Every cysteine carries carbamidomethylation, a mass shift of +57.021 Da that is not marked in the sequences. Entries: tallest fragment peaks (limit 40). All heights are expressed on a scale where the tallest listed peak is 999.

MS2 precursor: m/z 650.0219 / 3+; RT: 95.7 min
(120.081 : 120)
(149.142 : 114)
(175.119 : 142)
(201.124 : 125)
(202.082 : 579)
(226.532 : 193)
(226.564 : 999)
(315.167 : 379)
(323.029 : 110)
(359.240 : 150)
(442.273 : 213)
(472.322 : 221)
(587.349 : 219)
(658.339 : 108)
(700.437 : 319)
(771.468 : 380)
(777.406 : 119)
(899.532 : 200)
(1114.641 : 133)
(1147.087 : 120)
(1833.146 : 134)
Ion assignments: 202.082 b2 | 771.468 y7 | 315.167 b3 | 700.437 y6 | 472.322 y4 | 587.349 y5 | 899.532 y8 | 359.240 y3 | 175.119 y1 | 120.081 imm F | 777.406 b7
Call: SNLLFTTGSQQALDLLAR (confidence 99%)
PTMs: none
Elemental formula: C85H142N24O28
Calculated monoisotopic mass: 1947.0425 Da
Precursor mass error: +0.7 ppm
Intensity explained: 56%
Source protein: Transcriptional regulator with HTH domain and aminotransferase domain (Ferpe_0343, H9UAE1)
Residues: 96-113
Precursor neutral mass: 1947.044 Da
Residues whose order the peaks leave open: S1-N2, L4-T7, G8-Q10, L16-A17

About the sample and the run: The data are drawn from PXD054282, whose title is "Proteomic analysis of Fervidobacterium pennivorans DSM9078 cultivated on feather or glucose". Sample source (organism): Fervidobacterium pennivorans DSM 9078. Recorded for this sample: strain: DSM 9078; genome: CP003260. The protease used was trypsin. Spectra from Orbitrap Exploris 480.